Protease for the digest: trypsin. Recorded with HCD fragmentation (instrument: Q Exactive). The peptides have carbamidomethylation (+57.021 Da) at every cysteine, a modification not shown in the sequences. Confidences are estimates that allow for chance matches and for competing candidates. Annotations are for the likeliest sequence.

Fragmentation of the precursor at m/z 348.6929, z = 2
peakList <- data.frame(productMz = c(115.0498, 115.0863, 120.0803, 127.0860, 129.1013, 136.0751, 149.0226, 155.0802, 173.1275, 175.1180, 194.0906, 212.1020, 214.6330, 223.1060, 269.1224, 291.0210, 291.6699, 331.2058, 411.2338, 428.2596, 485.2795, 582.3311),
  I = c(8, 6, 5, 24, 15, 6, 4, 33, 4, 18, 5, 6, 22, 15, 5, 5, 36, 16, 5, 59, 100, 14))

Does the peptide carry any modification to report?
No modification to report.

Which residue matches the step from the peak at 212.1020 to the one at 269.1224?
Between the peaks lies a gap of 57.0204, matching glycine (G), for which the residue mass is 57.0215.

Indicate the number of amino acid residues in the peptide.
A total of 8 residues.

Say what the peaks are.
  175.1180 y1
  331.2058 y3
  428.2596 y4
  214.6330 y4^2
  485.2795 y5
  582.3311 y6
  291.6699 y6^2
  115.0498 b2
  212.1020 b3
  269.1224 b4
  411.2338 y4-17
  194.0906 b3-18
  127.0860 internal GP-28
  155.0802 internal GP

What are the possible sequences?
- GGPGPGVR, 0.99